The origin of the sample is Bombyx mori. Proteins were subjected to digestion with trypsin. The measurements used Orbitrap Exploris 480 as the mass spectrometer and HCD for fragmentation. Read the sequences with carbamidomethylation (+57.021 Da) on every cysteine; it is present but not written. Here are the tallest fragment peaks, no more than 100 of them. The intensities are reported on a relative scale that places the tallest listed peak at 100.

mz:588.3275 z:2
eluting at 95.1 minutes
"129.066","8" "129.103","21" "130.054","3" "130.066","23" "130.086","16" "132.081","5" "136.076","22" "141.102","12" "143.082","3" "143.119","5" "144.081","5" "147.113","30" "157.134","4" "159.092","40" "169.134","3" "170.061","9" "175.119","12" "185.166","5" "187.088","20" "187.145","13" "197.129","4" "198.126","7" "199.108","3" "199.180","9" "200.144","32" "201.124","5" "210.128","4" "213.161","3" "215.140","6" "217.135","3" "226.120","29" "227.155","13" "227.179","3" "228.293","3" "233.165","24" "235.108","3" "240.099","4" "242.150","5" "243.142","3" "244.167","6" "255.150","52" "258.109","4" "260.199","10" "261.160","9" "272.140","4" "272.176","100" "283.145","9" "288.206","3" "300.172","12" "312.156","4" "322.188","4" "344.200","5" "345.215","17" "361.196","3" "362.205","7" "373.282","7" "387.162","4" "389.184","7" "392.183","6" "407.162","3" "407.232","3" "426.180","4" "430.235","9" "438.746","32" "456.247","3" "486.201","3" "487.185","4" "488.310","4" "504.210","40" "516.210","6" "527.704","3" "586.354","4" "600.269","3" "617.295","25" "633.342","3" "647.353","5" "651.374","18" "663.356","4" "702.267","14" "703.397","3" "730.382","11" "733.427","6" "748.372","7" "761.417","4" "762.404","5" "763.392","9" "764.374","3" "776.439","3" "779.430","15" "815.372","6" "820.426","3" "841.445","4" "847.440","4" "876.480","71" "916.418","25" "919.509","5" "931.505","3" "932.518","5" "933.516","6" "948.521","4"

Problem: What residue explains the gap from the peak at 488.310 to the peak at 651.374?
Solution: Subtraction gives 163.064, which matches the residue mass of tyrosine (Y) (163.063).

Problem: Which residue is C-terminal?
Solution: The residue is lysine (K).

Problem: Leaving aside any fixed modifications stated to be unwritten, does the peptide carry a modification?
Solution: No, there is none to report.

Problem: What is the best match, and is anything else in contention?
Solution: WLPQYDILK
Probability correct: 0.99
Runners-up: none found

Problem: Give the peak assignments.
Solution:
129.103: y1-H2O+
130.086: y1-NH3+
136.076: Y immonium
147.113: y1+
159.092: W immonium
260.199: y2+
272.176: a2+
300.172: b2+
373.282: y3+
389.184: int. PQY
392.183: int. YDI
430.235: y7-NH3++
438.746: y7++
488.310: y4+
504.210: int. PQYD
617.295: int. PQYDI
651.374: y5+
730.382: int. PQYDIL
761.417: y6-H2O+
762.404: y6-NH3+
779.430: y6+
876.480: y7+

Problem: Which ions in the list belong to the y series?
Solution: y1, y2, y3, y4, y5, y6 and y7.